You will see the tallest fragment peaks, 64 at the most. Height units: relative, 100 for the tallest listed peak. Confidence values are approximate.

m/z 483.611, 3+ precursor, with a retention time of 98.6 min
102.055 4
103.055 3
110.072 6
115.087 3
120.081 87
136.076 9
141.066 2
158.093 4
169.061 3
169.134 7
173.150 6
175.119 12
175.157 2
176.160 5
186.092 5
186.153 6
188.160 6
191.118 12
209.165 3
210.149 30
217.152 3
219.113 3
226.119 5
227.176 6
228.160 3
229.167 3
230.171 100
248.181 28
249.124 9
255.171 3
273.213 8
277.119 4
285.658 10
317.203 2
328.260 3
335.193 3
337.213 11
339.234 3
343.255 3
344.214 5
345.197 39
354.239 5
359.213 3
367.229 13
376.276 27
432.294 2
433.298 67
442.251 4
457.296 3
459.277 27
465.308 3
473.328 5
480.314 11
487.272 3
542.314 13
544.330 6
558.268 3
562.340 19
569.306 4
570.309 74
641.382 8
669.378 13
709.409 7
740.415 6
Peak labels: 376.28 is y1, 433.30 is y2, 217.15 is y2++, 562.34 is y3, 709.41 is y4, 345.20 is b1, 442.25 is b2, 570.31 is b3, 669.38 is b4, 740.42 is b5, 544.33 is y3-H2O, 317.20 is a1, 542.31 is a3, 641.38 is a4, 191.12 is int AF-CO, 219.11 is int AF, 226.12 is int PQ, 249.12 is int FE-CO, 277.12 is int FE, 102.06 is imm. E, 120.08 is imm. F, 230.17 is whole tag
Top hit: [TMT6plex]-DPQVAFEGK[TMT6plex]
Chance of being right: 0.99
Modifications: a TMT 6/10/11-plex tag on the N-terminus and a TMT 6/10/11-plex tag on K9; Chemical formula: C60[13C]8H107N13[15N]2O19; Calculated monoisotopic mass: 1447.8077 Da; Intensity explained: 64%; Cleavages seen: 8 of 8; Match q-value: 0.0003; Residues the ladder does not order: none

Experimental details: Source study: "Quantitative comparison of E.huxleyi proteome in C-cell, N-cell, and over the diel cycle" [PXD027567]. The sample was obtained from Emiliania huxleyi. enzyme=trypsin. Instrument: Q Exactive HF; fragmentation: HCD.